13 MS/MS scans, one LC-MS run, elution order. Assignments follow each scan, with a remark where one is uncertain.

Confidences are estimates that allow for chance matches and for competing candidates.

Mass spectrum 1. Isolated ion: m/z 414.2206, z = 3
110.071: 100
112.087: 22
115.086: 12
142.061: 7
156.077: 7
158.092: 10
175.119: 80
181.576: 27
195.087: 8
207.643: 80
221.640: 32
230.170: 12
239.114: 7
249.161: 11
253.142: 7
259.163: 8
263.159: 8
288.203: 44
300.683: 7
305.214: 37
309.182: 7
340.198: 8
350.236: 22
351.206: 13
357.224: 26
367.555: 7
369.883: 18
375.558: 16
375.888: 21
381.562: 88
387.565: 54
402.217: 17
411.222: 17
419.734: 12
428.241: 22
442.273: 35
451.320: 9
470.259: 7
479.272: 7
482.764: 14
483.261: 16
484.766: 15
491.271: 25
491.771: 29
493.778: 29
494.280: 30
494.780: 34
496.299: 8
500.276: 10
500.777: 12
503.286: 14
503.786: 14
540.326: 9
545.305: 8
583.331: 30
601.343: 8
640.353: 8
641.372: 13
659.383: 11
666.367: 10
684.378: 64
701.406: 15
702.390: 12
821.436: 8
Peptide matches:
1. [TMTpro]-HTSRS[Phospho]LR (very likely)
Annotated peaks: 110.071 [immonium H], 112.087 [immonium R-NH3], 158.092 [y1-NH3], 175.119 [y1], 221.640 [b1^2], 263.159 [b2-H2O^2], 288.203 [y2], 300.683 [y5-H3PO4^2], 305.214 [intact tag], 351.206 [y6-H3PO4^2], 357.224 [y3-H3PO4], 381.562 [prec-H3PO4^3], 428.241 [b5-H3PO4^2], 442.273 [b1], 701.406 [y6-H3PO4]

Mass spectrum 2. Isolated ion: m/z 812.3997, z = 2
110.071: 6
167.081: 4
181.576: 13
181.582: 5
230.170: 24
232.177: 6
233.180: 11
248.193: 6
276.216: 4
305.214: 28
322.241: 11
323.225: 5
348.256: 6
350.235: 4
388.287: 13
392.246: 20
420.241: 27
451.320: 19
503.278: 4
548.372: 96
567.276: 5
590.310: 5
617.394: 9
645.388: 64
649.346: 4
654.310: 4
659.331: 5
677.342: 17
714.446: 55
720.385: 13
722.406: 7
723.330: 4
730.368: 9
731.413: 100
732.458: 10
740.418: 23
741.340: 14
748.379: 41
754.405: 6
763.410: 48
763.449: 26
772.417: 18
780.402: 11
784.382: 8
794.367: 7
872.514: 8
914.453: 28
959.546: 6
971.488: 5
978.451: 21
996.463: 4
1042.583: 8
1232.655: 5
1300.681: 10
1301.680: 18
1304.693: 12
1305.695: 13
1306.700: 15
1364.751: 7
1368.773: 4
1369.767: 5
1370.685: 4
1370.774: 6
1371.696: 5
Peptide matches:
1. [TMTpro]-DM[Oxidation]SSAPS[Phospho]PK[TMTpro] (near certain)
Annotated peaks: 305.214 [intact tag], 392.246 [a1], 420.241 [b1], 451.320 [y1], 503.278 [b2-CH4SO], 548.372 [y2], 567.276 [b2], 590.310 [b3-CH4SO], 617.394 [y3-H3PO4], 654.310 [b3], 677.342 [b4-CH4SO], 714.446 [y4-H3PO4], 723.330 [b4-H2O], 741.340 [b4], 748.379 [b5-CH4SO], 763.410 [prec-H3PO4^2], 780.402 [prec-CH4SO^2], 794.367 [b5-H2O], 872.514 [y6-H3PO4], 959.546 [y7-H3PO4], 978.451 [b7-H3PO4]

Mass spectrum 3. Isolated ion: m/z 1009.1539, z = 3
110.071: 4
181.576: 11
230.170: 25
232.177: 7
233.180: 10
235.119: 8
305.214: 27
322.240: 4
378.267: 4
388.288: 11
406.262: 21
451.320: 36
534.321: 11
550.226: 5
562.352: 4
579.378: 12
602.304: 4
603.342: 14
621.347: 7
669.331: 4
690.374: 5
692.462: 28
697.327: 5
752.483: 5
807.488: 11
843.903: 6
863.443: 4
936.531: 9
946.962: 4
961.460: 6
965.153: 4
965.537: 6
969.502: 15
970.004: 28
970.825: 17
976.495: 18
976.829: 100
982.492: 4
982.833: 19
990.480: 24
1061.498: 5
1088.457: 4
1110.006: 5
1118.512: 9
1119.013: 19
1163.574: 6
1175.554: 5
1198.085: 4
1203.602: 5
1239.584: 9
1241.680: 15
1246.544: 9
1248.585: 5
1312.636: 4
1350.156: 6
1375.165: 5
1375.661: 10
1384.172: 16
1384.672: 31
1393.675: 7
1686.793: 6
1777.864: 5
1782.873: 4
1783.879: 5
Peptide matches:
1. [TMTpro]-TQS[Phospho]SGQDGRPQEEPHAEDLQK[TMTpro] (likely)
2. [TMTpro]-TQSS[Phospho]GQDGRPQEEPHAEDLQK[TMTpro] (long shot)
Annotated peaks, taking the likeliest candidate: 110.071 [immonium H], 305.214 [intact tag], 378.267 [a1], 406.262 [b1], 451.320 [y1], 534.321 [b2], 550.226 [internal PHAED], 562.352 [y2-NH3], 579.378 [y2], 602.304 [b9-H3PO4^2], 603.342 [b3-H3PO4], 621.347 [y8^2], 690.374 [b4-H3PO4], 692.462 [y3], 807.488 [y4], 843.903 [b13-H3PO4^2], 936.531 [y5], 969.502 [y14^2], 970.004 [y14^2 13C], 976.495 [prec-H3PO4^3], 990.480 [b7-H3PO4], 1088.457 [b7], 1118.512 [b18-H3PO4^2], 1119.013 [b18-H3PO4^2 13C], 1203.602 [b9-H3PO4], 1241.680 [y8], 1686.793 [b13-H3PO4]

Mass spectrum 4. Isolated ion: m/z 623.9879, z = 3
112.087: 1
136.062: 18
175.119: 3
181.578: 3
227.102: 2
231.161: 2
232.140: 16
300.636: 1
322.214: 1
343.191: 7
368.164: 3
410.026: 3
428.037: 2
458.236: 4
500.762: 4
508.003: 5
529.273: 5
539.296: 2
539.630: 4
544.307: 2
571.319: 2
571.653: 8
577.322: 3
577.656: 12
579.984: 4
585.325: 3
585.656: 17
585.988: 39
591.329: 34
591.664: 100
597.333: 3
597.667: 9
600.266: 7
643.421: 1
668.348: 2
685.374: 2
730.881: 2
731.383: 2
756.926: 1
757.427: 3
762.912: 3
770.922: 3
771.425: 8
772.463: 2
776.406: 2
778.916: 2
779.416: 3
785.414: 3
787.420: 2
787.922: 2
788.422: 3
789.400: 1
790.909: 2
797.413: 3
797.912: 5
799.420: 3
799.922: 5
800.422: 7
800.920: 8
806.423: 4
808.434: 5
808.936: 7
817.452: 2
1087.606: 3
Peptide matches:
1. [TMTpro]-RLS[Phospho]ESLDRAPEGR (near certain)
Annotated peaks: 112.087 [immonium R-NH3], 175.119 [y1], 231.161 [b1^2], 232.140 [y2], 322.214 [b3-H3PO4^2], 343.191 [y6^2], 458.236 [y4], 500.762 [y9^2], 529.273 [y5], 544.307 [b7-H3PO4^2], 591.329 [prec-H3PO4^3], 643.421 [b3-H3PO4], 668.348 [y6-NH3], 685.374 [y6], 770.922 [b11-H3PO4^2], 772.463 [b4-H3PO4], 1087.606 [b7-H3PO4]

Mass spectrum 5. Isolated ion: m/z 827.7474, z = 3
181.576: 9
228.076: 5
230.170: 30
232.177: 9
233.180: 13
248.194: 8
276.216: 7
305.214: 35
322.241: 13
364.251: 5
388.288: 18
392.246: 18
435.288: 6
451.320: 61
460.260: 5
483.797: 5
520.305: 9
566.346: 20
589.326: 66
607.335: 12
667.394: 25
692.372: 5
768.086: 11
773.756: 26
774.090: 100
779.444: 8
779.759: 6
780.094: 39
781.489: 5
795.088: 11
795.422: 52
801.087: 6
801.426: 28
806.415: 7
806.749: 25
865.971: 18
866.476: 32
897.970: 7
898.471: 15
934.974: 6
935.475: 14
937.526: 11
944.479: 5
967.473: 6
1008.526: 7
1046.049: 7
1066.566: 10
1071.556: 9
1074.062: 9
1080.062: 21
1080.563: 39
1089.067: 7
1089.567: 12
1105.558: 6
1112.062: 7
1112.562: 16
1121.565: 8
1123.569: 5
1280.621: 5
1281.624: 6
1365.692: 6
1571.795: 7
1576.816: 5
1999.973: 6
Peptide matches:
1. [TMTpro]-SQS[Phospho]PLRGGM[Oxidation]TEAAQTDK[TMTpro] (very likely)
2. [TMTpro]-SQSPLRGGM[Oxidation]T[Phospho]EAAQTDK[TMTpro] (long shot)
Annotated peaks, taking the likeliest candidate: 305.214 [intact tag], 364.251 [a1], 392.246 [b1], 451.320 [y1], 460.260 [y6-H2O^2], 520.305 [b2], 566.346 [y2], 589.326 [b3-H3PO4], 667.394 [y3], 795.088 [prec-H3PO4^3], 806.415 [prec-CH4SO^3], 865.971 [y14-CH4SO^2], 866.476 [y14-CH4SO^2 13C], 897.970 [y14^2], 937.526 [y6], 1066.566 [y7]

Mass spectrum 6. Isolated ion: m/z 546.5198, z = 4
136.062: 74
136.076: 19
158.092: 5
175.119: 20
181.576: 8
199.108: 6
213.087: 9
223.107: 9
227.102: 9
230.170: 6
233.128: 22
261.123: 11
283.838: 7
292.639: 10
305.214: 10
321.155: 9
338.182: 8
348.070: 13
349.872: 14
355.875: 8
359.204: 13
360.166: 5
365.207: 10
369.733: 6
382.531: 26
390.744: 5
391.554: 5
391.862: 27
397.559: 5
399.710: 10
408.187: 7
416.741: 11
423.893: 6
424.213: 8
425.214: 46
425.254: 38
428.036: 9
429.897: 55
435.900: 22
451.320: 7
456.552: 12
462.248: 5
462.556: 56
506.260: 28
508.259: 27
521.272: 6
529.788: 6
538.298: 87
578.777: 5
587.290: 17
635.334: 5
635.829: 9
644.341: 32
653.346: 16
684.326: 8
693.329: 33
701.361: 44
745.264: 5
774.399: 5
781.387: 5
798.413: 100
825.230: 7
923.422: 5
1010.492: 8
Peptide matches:
1. [TMTpro]-RYRS[Phospho]PEPDPYLSYR (near certain)
Annotated peaks: 136.076 [immonium Y], 158.092 [y1-NH3], 175.119 [y1], 199.108 [internal PE-CO], 213.087 [internal PD], 227.102 [internal PE], 233.128 [internal PY-CO], 261.123 [internal PY], 305.214 [intact tag], 321.155 [y2-NH3], 338.182 [y2], 390.744 [b3^2], 391.862 [b6^3], 399.710 [y6^2], 408.187 [y3-NH3], 424.213 [b7^3], 425.214 [y3], 425.254 [b4-H3PO4^2], 462.556 [b8^3], 521.272 [y4-NH3], 538.298 [y4], 578.777 [b6-NH3^2], 587.290 [b6^2], 644.341 [b8-H3PO4^2], 693.329 [b8^2], 701.361 [y5], 774.399 [b10-H3PO4^2], 781.387 [y6-NH3], 798.413 [y6], 1010.492 [y8]

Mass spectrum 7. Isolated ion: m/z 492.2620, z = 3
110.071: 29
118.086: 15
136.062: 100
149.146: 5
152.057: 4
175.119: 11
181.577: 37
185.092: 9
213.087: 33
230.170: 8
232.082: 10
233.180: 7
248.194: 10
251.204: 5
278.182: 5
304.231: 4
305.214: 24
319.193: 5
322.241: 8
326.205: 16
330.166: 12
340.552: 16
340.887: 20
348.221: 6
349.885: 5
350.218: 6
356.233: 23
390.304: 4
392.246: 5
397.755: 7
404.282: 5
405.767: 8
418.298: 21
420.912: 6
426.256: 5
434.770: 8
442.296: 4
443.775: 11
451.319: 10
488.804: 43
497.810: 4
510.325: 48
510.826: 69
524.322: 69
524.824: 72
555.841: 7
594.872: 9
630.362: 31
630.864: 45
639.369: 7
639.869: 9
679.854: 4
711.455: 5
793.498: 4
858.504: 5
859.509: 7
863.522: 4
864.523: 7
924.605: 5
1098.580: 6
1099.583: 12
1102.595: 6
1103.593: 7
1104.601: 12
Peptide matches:
1. [TMTpro]-LHRVPS[Phospho]APDV (near certain)
Annotated peaks: 110.071 [immonium H], 118.086 [y1], 278.182 [b2^2], 305.214 [intact tag], 330.166 [y3], 356.233 [b3^2], 390.304 [a1], 405.767 [b4^2], 418.298 [b1], 488.804 [b6-H3PO4^2], 524.322 [b7-H3PO4^2], 524.824 [b7-H3PO4^2 13C], 630.362 [b9-H3PO4^2], 630.864 [b9-H3PO4^2 13C], 711.455 [b3], 793.498 [b4-NH3]

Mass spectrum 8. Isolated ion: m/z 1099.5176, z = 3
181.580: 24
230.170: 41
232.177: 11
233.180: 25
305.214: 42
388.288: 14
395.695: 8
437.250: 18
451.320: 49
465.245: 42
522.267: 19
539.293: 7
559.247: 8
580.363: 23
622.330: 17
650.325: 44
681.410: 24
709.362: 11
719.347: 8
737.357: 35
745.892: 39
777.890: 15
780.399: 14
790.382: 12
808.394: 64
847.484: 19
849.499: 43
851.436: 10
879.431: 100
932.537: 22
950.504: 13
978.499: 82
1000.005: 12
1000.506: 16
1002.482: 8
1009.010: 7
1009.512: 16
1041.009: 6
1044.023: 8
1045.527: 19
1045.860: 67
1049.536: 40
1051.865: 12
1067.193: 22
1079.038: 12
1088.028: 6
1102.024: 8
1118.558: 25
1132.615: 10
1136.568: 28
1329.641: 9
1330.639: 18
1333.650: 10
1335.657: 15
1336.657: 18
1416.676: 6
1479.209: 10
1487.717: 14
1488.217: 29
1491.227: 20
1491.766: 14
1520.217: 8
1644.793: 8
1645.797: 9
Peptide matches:
1. [TMTpro]-C[Carbamidomethyl]GQSAAVAS[Phospho]PGGSIDSRDAEM[Oxidation]PATEK[TMTpro] (toss-up)
2. [TMTpro]-C[Carbamidomethyl]GQSAAVASPGGS[Phospho]IDSRDAEM[Oxidation]PATEK[TMTpro] (toss-up)
Annotated peaks, taking the likeliest candidate: 305.214 [intact tag], 437.250 [a1], 451.320 [y1], 465.245 [b1], 522.267 [b2], 580.363 [y2], 622.330 [a3], 650.325 [b3], 681.410 [y3], 709.362 [a4], 719.347 [b4-H2O], 737.357 [b4], 745.892 [y11-CH4SO^2], 777.890 [y11^2], 780.399 [a5], 790.382 [b5-H2O], 808.394 [b5], 849.499 [y5], 851.436 [a6], 879.431 [b6], 932.537 [y6-CH4SO], 950.504 [a7], 978.499 [b7], 1009.010 [y17-CH4SO^2], 1041.009 [y17^2], 1049.536 [b8], 1102.024 [b20-H3PO4^2], 1118.558 [b9-H3PO4], 1132.615 [y8-CH4SO], 1644.793 [b15-H3PO4], 1645.797 [b15-H3PO4 13C]

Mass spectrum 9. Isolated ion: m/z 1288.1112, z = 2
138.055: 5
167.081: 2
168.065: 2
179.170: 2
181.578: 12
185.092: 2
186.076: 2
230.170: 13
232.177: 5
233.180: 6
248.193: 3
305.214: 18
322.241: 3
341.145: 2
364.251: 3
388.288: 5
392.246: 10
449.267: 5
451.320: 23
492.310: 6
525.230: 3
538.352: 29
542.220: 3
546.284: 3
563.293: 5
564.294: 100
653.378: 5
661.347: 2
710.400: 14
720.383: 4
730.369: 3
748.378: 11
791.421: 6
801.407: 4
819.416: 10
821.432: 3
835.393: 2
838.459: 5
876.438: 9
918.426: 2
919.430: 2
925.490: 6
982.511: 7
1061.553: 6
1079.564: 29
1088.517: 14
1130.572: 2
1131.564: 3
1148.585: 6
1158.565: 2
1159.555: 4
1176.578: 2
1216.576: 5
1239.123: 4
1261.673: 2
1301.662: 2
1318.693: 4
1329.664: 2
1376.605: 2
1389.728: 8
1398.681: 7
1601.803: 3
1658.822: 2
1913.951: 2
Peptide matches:
1. [TMTpro]-SGDPSAGPDAGLS[Phospho]PGSQGDSK[TMTpro] (near certain)
Annotated peaks: 167.081 [internal PS-H2O], 185.092 [internal PS], 305.214 [intact tag], 341.145 [internal AGPD], 364.251 [a1], 392.246 [b1], 449.267 [b2], 451.320 [y1], 525.230 [internal PSAGPD], 538.352 [y2], 542.220 [internal PGSQGD], 546.284 [b3-H2O], 564.294 [b3], 653.378 [y3], 661.347 [b4], 710.400 [y4], 720.383 [a5], 730.369 [b5-H2O], 748.378 [b5], 791.421 [a6], 801.407 [b6-H2O], 819.416 [b6], 821.432 [y5-NH3], 838.459 [y5], 876.438 [b7], 925.490 [y6], 982.511 [y7], 1061.553 [y8-H2O], 1079.564 [y8], 1088.517 [b9], 1131.564 [a10], 1148.585 [y9-H3PO4], 1159.555 [b10], 1216.576 [b11], 1239.123 [prec-H3PO4^2], 1261.673 [y10-H3PO4], 1301.662 [a12], 1318.693 [y11-H3PO4], 1329.664 [b12], 1389.728 [y12-H3PO4], 1398.681 [b13-H3PO4], 1601.803 [y14-H3PO4], 1658.822 [y15-H3PO4], 1913.951 [y18-H3PO4]

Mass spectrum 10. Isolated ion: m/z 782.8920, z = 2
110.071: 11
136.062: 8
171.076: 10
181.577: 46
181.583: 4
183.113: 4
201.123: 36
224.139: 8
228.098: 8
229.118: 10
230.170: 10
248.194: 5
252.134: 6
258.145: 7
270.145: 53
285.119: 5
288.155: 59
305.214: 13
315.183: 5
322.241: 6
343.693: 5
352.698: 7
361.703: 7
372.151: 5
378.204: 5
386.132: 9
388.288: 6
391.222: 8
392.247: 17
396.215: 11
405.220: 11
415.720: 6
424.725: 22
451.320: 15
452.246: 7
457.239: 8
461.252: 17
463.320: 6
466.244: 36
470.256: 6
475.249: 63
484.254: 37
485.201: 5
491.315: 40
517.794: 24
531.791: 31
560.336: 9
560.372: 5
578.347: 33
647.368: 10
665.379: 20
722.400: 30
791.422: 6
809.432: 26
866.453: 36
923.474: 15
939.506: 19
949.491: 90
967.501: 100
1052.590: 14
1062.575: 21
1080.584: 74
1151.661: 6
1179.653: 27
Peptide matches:
1. [TMTpro]-SVSSGSGTLVST[Phospho]V (likely)
2. [TMTpro]-SVSSGSGTLVS[Phospho]TV (long shot)
Annotated peaks, taking the likeliest candidate: 201.123 [y2-H3PO4], 288.155 [y3-H3PO4], 305.214 [intact tag], 386.132 [y3], 392.247 [b1], 463.320 [a2], 485.201 [y4], 491.315 [b2], 560.336 [b3-H2O], 578.347 [b3], 647.368 [b4-H2O], 665.379 [b4], 722.400 [b5], 791.422 [b6-H2O], 809.432 [b6], 866.453 [b7], 939.506 [a8], 949.491 [b8-H2O], 967.501 [b8], 1052.590 [a9], 1062.575 [b9-H2O], 1080.584 [b9], 1151.661 [a10], 1179.653 [b10]

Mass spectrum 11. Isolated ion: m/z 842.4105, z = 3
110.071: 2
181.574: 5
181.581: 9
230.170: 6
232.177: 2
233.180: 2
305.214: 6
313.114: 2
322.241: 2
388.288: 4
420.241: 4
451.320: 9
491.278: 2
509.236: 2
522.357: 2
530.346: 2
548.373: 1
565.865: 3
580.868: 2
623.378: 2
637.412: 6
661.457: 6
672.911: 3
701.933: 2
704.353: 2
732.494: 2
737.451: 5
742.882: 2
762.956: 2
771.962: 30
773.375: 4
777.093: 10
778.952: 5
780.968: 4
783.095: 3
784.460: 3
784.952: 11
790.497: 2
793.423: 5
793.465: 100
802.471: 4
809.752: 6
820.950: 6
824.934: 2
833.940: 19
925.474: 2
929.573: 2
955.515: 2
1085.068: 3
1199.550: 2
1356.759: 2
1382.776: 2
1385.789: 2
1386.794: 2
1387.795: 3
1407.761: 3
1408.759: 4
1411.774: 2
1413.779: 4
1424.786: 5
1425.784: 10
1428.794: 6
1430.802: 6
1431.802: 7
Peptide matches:
1. [TMTpro]-DASGS[Phospho]S[Phospho]PDVDLERPLAK[TMTpro] (likely)
2. [TMTpro]-DAS[Phospho]GSS[Phospho]PDVDLERPLAK[TMTpro] (long shot)
Annotated peaks, taking the likeliest candidate: 305.214 [intact tag], 420.241 [b1], 451.320 [y1], 491.278 [b2], 522.357 [y2], 565.865 [y7^2], 623.378 [y8^2], 672.911 [y9^2], 704.353 [b5-H3PO4], 732.494 [y4], 778.952 [y11^2], 809.752 [prec-H3PO4^3], 925.474 [y14-H3PO4^2]

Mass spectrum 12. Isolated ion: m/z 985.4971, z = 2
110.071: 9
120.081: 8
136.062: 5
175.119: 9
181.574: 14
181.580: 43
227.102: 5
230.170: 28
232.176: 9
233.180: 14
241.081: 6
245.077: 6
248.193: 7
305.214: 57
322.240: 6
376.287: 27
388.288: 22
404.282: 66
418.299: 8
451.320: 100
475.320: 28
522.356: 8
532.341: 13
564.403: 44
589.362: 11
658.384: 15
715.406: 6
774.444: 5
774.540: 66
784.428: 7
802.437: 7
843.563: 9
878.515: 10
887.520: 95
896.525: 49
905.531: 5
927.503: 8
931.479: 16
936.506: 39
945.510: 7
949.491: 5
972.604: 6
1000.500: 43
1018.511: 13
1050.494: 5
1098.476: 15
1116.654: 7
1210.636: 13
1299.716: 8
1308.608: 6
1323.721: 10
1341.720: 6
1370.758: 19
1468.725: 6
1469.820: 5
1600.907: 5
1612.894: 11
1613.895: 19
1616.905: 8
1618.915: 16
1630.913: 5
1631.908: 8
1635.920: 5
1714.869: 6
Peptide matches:
1. [TMTpro]-VAGGS[Phospho]GSES[Phospho]PLLK[TMTpro] (very likely)
Annotated peaks: 305.214 [intact tag], 376.287 [a1], 404.282 [b1], 451.320 [y1], 475.320 [b2], 532.341 [b3], 564.403 [y2], 589.362 [b4], 658.384 [b5-H3PO4], 715.406 [b6-H3PO4], 774.540 [y4], 802.437 [b7-H3PO4], 843.563 [y5-H3PO4], 931.479 [b8-H3PO4], 936.506 [prec-H3PO4^2], 972.604 [y6-H3PO4], 1098.476 [b9-H3PO4], 1116.654 [y8-H3PO4], 1308.608 [b11-H3PO4], 1468.725 [y12-H3PO4]

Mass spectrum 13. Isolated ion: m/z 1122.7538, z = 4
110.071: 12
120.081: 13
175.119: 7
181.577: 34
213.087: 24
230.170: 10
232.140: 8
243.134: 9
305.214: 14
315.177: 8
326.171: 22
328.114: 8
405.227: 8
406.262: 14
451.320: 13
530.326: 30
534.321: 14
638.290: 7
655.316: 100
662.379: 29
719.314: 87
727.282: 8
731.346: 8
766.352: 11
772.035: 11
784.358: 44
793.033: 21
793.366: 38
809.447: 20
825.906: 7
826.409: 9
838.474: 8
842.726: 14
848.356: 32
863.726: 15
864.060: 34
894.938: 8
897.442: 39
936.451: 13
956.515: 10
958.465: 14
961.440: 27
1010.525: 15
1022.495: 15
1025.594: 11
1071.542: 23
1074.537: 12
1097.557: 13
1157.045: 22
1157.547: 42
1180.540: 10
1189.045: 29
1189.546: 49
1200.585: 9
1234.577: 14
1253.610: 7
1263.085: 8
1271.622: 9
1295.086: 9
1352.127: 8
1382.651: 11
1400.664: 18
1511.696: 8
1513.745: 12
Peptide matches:
1. [TMTpro]-TQQFFDEAELHHQQM[Oxidation]ADPDLLEESSS[Phospho]LLEPNEM[Oxidation]GR (long shot)
2. [TMTpro]-TQQFFDEAELHHQQM[Oxidation]ADPDLLEESS[Phospho]SLLEPNEM[Oxidation]GR (long shot)
3. [TMTpro]-TQQFFDEAELHHQQM[Oxidation]ADPDLLEES[Phospho]SSLLEPNEM[Oxidation]GR (long shot)
Annotated peaks, taking the likeliest candidate: 110.071 [immonium H], 120.081 [immonium F], 175.119 [y1], 181.577 [y3-NH3^2], 213.087 [internal DP], 232.140 [y2], 243.134 [internal EL], 305.214 [intact tag], 315.177 [y3-CH4SO], 326.171 [internal PDL], 328.114 [internal DPD], 406.262 [b1], 534.321 [b2], 655.316 [y6-CH4SO], 662.379 [b3], 719.314 [y6], 784.358 [y7-CH4SO], 793.033 [b17^3], 793.366 [b17^3 13C], 809.447 [b4], 825.906 [b11^2], 826.409 [b11^2 13C], 848.356 [y7], 863.726 [b19^3], 864.060 [b19^3 13C], 897.442 [y8-CH4SO], 956.515 [b5], 958.465 [b13^2], 961.440 [y8], 1010.525 [y9-CH4SO], 1022.495 [b14^2], 1071.542 [b6], 1180.540 [b17-NH3^2], 1189.045 [b17^2], 1189.546 [b17^2 13C], 1200.585 [b7], 1253.610 [b8-H2O], 1271.622 [b8], 1295.086 [b19^2], 1382.651 [b9-H2O], 1400.664 [b9], 1513.745 [b10]

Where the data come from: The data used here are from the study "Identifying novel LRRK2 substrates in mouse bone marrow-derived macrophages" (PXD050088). Sample origin: Mus musculus. The study asks how the Parkinson's disease-linked LRRK2 G2019S variant, and a kinase-dead D1994A mutant, change LRRK2 substrate phosphorylation in mouse bone marrow-derived macrophages after lysosomal damage. Wild-type and mutant macrophages, untreated or treated with LLOMe, were compared by TMTpro 16-plex proteomics and phosphoproteomics with four replicates per condition. Sample details: material: bone marrow-derived macrophages. Proteins were digested with trypsin. Spectra were recorded on Orbitrap Eclipse using HCD fragmentation.